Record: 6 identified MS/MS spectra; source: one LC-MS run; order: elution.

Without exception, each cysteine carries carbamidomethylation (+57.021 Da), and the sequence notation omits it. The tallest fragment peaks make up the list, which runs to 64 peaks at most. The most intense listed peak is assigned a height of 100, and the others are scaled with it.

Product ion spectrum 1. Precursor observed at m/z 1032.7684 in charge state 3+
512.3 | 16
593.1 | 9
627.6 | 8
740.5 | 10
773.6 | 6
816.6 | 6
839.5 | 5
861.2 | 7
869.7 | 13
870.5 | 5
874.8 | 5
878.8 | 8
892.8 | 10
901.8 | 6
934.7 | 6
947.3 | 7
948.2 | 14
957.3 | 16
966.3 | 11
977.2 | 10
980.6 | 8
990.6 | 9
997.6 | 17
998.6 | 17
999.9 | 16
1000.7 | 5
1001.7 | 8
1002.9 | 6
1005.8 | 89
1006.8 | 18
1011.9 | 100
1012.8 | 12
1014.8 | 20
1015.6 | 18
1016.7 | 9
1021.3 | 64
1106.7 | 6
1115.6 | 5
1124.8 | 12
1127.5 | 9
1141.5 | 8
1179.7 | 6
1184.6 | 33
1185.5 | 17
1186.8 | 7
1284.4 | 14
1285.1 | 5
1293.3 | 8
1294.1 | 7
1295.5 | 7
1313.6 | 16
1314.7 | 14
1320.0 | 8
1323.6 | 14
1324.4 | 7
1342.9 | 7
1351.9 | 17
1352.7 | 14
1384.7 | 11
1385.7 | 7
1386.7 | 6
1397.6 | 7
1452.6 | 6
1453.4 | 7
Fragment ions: 512.3 -> y4; 740.5 -> y6; 998.6 -> y8; 1127.5 -> y9; 1184.6 -> y10; 593.1 -> y10^2; 1313.6 -> y11; 1384.7 -> y12; 878.8 -> y15^2; 1124.8 -> y19^2; 1351.9 -> y24^2; 966.3 -> y26^3; 892.8 -> b17^2; 957.3 -> b18^2; 1293.3 -> b24^2; 980.6 -> y8-H2O; 1295.5 -> y11-H2O; 1115.6 -> y19-H2O^2; 1323.6 -> b13-H2O or y23^2; 1185.5 -> y10 isotope; 1314.7 -> y11 isotope; 1385.7 -> y12 isotope
Best match: EAGHGPGKDEM[+15.9949]TDEELAEGEEEIDHAER
ID confidence: 90%
PTMs: oxidation on M11; Molecular formula: C124H190N36O55S

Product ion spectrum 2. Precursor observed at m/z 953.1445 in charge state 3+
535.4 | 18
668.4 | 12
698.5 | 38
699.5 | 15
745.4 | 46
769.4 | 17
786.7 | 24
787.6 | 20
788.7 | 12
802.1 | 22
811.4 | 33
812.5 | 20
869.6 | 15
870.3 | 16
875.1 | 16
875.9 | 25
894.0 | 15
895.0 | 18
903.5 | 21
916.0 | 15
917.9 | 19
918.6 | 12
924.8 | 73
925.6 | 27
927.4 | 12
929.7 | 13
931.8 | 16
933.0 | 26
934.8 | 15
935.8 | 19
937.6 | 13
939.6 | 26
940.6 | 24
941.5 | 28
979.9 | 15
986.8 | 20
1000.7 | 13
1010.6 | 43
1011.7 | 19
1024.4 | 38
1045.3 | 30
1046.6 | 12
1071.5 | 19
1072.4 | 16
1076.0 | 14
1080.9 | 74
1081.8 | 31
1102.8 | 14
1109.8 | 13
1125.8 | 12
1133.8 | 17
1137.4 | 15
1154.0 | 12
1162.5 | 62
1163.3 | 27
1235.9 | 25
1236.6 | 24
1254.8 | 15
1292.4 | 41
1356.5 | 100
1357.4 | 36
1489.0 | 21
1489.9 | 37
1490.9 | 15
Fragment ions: 535.4 -> y4; 698.5 -> y5; 811.4 -> y6; 939.6 -> y7; 1010.6 -> y8; 1109.8 -> y9; 1045.3 -> y17^2; 769.4 -> b6; 875.1 -> b14^2; 924.8 -> b15^2; 1024.4 -> b17^2; 1080.9 -> b18^2; 1162.5 -> b19^2; 1235.9 -> b20^2; 1292.4 -> b21^2; 1356.5 -> b22^2; 802.1 -> b13-H2O^2; 699.5 -> y5 isotope; 812.5 -> y6 isotope; 1011.7 -> y8 isotope
Best match: EYHILLPM[+15.9949]SLDEYQVAQLYM[+15.9949]IQK
ID confidence: 90%
PTMs: oxidation on M8 and oxidation on M20; Molecular formula: C130H201N29O39S2

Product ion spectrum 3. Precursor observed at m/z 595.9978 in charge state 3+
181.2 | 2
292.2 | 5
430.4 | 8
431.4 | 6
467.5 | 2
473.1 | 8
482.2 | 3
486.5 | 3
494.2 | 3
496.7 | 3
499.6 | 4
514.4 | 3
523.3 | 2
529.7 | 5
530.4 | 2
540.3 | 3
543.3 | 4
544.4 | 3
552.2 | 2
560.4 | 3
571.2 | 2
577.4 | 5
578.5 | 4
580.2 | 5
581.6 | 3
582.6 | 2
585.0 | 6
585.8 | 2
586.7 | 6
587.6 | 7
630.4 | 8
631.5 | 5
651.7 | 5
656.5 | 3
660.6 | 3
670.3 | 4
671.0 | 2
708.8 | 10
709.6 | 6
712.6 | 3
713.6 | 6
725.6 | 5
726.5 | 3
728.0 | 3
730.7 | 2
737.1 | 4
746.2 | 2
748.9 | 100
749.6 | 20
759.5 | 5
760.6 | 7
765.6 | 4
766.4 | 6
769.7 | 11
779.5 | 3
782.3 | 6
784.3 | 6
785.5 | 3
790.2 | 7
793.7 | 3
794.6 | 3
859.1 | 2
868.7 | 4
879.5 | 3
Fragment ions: 430.4 -> y4; 543.3 -> y5; 630.4 -> y6; 759.5 -> y7
Best match: ASVNLLMANLESLPVSK
ID confidence: 90%
PTMs: none; Molecular formula: C78H136N20O25S

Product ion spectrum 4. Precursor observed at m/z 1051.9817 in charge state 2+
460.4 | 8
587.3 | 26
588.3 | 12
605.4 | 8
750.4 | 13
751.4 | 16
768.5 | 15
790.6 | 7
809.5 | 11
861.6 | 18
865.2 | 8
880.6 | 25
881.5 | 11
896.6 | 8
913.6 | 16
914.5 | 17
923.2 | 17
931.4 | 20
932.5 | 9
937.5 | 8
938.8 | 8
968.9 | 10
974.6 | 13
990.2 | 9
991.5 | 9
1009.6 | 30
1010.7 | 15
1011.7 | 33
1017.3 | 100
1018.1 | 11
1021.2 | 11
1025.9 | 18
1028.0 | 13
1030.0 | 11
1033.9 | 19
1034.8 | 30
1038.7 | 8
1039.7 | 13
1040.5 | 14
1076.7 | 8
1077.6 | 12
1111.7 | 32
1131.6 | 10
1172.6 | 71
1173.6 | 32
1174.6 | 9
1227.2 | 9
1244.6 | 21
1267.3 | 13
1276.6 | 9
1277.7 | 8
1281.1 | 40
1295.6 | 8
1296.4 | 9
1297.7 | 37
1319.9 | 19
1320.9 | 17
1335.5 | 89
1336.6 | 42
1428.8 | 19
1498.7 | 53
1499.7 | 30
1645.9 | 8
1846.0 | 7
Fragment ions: 809.5 -> y7; 880.6 -> y8; 1009.6 -> y9; 1172.6 -> y10; 1335.5 -> y11; 1498.7 -> y12; 605.4 -> b5; 768.5 -> b6; 931.4 -> b7; 991.5 -> y9-H2O; 587.3 -> b5-H2O; 750.4 -> b6-H2O; 751.4 -> b6-NH3; 913.6 -> b7-H2O; 914.5 -> b7-NH3; 1076.7 -> b8-H2O; 1276.6 -> b10-H2O; 881.5 -> y8 isotope; 932.5 -> b7 isotope; 1010.7 -> y9 isotope; 1173.6 -> y10 isotope; 1336.6 -> y11 isotope; 1499.7 -> y12 isotope
Best match: ETFNLYYYEADFDLATK
ID confidence: 90%
PTMs: none; Molecular formula: C99H135N19O32

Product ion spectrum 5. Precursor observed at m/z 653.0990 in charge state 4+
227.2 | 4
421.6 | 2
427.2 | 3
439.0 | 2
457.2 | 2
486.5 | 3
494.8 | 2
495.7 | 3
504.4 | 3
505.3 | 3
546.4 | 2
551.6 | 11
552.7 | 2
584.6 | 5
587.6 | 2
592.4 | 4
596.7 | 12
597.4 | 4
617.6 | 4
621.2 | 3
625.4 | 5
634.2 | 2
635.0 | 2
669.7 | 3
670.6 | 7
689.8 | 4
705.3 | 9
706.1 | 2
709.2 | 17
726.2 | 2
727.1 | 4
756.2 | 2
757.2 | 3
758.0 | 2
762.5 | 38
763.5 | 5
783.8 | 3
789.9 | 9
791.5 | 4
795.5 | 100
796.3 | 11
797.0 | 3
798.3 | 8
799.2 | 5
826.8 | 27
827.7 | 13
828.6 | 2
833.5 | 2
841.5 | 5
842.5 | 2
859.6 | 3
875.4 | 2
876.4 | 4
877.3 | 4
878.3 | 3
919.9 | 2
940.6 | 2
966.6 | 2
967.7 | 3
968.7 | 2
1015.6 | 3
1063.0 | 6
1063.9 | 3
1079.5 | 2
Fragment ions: 705.3 -> y12^2; 826.8 -> y14^2; 551.6 -> y14^3; 709.2 -> y20^3; 762.5 -> y21^3; 795.5 -> y22^3; 227.2 -> b2; 859.6 -> b9; 1015.6 -> b11
Best match: ILVCGGDGSVGWVLSEIDKLNLHK
ID confidence: 90%
PTMs: only the fixed ones; Molecular formula: C116H189N31O35S

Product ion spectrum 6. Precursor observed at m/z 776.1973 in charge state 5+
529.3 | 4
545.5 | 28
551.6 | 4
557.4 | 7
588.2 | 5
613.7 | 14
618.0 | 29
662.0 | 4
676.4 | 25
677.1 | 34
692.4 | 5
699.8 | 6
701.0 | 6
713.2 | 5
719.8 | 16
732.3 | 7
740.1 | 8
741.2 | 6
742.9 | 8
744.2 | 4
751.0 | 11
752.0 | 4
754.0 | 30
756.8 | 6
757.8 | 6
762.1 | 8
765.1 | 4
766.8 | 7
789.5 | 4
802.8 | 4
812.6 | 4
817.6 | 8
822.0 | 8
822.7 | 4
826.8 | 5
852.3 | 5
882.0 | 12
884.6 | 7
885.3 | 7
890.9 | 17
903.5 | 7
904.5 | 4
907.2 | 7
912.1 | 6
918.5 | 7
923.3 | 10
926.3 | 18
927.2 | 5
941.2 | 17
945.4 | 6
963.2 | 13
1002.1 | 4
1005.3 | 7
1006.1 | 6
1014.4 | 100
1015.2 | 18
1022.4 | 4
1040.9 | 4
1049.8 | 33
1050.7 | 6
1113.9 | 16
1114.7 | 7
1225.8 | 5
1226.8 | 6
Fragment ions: 1014.4 -> y18^2; 676.4 -> y18^3; 1049.8 -> y19^2; 1113.9 -> y20^2; 742.9 -> y20^3; 1225.8 -> b12; 613.7 -> b12^2; 719.8 -> b14^2; 890.9 -> b17^2; 926.3 -> b18^2; 529.3 -> y5-H2O
Best match: VAEQVGIDKGDIPDLTQAPSSLMETLEQHLNTLEGK
ID confidence: 90%
PTMs: none; Molecular formula: C166H274N44O60S

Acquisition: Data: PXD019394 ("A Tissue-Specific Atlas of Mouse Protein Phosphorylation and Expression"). Sample organism: Mus musculus. Part of a tissue atlas of mouse protein expression and phosphorylation across nine tissues. These runs hold brain protein expression profiled by GeLC-MS, with 12 gel slices, and testis phosphoproteome profiled by SCX fractionation and IMAC enrichment, with 12 fractions each injected twice. Experimental condition: run type: fraction series; material: brain; extract: whole proteome, in-gel tryptic digest; fraction: 4. Cleavage enzyme: trypsin. Data were collected with CID fragmentation on LTQ Orbitrap. The fragment scans are low resolution (about ±0.5 m/z).